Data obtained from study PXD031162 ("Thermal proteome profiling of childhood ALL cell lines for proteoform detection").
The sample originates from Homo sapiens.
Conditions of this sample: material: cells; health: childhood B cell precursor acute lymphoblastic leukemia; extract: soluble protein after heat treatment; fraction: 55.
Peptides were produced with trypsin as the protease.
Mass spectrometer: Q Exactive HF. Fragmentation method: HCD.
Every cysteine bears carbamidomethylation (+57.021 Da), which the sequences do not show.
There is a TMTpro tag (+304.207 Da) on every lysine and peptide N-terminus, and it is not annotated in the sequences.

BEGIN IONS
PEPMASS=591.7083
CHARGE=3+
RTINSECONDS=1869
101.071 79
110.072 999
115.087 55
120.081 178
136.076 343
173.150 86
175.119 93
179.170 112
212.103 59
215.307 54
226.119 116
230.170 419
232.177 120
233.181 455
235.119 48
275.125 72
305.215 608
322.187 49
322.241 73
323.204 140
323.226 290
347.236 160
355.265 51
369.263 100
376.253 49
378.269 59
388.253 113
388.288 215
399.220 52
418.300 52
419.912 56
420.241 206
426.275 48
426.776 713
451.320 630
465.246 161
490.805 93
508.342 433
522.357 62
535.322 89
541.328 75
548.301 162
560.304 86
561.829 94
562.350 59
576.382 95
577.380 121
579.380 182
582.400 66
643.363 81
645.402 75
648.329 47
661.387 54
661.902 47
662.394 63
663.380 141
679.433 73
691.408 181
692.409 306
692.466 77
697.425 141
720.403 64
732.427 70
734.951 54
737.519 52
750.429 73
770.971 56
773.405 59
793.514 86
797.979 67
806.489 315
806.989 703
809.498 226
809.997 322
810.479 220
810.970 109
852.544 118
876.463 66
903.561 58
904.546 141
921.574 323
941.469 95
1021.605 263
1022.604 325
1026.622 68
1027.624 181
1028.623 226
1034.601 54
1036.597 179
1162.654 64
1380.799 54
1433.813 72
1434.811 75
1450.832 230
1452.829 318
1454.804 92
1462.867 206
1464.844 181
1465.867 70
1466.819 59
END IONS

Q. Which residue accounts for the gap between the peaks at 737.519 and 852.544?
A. The residue mass of asparagine (N) with deamidation is 115.027, which matches the gap of 115.025.

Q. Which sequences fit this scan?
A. KN(deam)QTLQK
Confidence: confident
Alternatives: n/a

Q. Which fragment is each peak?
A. Q immonium (101.071) | intact tag (305.215) | b1(2+) (369.263) | y4-H2O(2+) (388.253) | b2(2+) (426.776) | y1 (451.320) | b3(2+) (490.805) | b4(2+) (541.328) | y2-NH3 (562.350) | y2 (579.380) | b6(2+) (661.902) | y3 (692.466) | b1 (737.519) | y4 (793.514) | b2 (852.544) | y5-H2O (903.561) | y5-NH3 (904.546) | y5 (921.574) | y6 (1036.597)